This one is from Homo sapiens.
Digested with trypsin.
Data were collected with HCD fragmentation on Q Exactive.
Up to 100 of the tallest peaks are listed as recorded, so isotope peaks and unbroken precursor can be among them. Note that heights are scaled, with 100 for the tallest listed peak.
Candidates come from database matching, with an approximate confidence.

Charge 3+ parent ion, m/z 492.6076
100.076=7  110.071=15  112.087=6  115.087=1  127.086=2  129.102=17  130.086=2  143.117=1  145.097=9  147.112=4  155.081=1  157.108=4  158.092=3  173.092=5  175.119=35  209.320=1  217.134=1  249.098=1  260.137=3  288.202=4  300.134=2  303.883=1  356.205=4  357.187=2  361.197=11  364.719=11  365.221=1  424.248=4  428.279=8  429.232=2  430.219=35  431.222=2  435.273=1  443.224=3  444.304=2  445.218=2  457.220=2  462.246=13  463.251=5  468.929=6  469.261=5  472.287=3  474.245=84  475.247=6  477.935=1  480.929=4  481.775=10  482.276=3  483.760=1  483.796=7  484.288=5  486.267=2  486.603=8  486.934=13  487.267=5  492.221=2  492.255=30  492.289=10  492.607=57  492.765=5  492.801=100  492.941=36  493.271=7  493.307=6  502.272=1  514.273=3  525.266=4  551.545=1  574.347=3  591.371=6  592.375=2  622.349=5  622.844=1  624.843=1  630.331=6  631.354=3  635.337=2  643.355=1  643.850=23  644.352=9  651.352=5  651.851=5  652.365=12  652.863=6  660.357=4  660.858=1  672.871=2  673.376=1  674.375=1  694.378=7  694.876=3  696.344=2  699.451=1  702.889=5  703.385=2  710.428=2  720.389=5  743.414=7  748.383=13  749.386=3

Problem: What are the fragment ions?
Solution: y1 (175.12); y3 (444.30); y4 (591.37); y5++ (364.72); y7++ (481.78); y10++ (652.37); y11++ (702.89); y11+++ (468.93); b2 (173.09); b5 (514.27); b7 (748.38); b8++ (443.22); b11++ (651.35); y1-H2O (157.11); y1-NH3 (158.09); y4-NH3 (574.35); y5-NH3++ (356.21); y10-NH3++ (643.85); y11-NH3++ (694.38); b2-H2O (155.08); a2 (145.10); a7 (720.39); parent-H2O+++ (486.60); parent-NH3+++ (486.93); parent+++ (492.61); immonium H (110.07); immonium R-NH3 (112.09); y5++ isotope (365.22); y11+++ isotope (469.26); y7++ isotope (482.28); parent-NH3+++ isotope (487.27); parent+++ isotope (492.94); parent+++ 2nd isotope (493.27); y4 isotope (592.38); y10-NH3++ isotope (644.35); b11++ isotope (651.85); y10++ isotope (652.86); y11-NH3++ isotope (694.88); y11++ isotope (703.39); b7 isotope (749.39)

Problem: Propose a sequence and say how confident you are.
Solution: ATGQRPHHFLRR [0.99]